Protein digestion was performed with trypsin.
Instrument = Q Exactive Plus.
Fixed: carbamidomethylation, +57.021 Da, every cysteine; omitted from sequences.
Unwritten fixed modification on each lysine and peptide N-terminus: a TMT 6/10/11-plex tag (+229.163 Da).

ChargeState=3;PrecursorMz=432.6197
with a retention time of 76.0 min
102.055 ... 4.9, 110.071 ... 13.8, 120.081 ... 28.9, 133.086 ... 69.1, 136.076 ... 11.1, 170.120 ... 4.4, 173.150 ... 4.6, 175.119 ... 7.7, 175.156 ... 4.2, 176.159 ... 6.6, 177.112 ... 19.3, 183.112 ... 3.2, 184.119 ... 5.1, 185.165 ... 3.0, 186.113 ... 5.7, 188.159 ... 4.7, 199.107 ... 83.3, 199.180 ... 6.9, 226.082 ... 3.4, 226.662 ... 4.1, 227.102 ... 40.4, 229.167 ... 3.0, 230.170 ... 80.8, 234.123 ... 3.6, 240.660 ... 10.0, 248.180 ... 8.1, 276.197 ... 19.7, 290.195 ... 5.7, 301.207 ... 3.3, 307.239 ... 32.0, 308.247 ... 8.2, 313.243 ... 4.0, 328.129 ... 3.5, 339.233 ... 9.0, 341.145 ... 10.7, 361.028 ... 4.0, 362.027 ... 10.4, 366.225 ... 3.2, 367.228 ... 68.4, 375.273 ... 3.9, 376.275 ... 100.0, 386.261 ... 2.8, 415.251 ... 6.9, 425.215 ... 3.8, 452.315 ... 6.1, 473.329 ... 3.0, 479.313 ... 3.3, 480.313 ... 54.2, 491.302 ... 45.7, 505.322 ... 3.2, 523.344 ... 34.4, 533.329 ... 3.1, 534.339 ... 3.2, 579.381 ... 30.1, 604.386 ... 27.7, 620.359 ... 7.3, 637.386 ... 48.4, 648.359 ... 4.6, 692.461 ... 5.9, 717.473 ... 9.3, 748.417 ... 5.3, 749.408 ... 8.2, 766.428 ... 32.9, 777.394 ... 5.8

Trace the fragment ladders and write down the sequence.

Charge 3+ and m/z 432.6197 put the neutral mass of the precursor at 1294.837 Da.

y-ion ladder, read starting at the C-terminus, from H2O plus a proton (19.018):
y1 376.275: +357.257 = K(+229.16)
y2 491.302: +115.027 = D
y3 604.386: +113.084 = L/I
y4 717.473: +113.087 = L/I
Between the last y ion and the whole peptide (MH+): 578.37 = a gap, left open

Starting from a proton (1.007), the b series reads from the N-terminus:
b1 367.228: +366.221 = H with the terminal +229.16
b2 480.313: +113.085 = L/I
b3 579.381: +99.068 = V
b4 692.461: +113.080 = L/I
Subtracting water and the last b ion from MH+: 585.37 = a gap, left open

Assigned peptide HLVLLDK, theoretical mass 1294.838 Da. The mass differences alone cannot distinguish L from I.

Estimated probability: 99%
Peak assignments: imm. H at 110.071; b1^2 at 184.119; whole tag at 230.170; b2^2 at 240.660; b3^2 at 290.195; a1 at 339.233; b1 at 367.228; y1 at 376.275; a2 at 452.315; b2 at 480.313; y2 at 491.302; b3 at 579.381; y3 at 604.386; b4 at 692.461; y4 at 717.473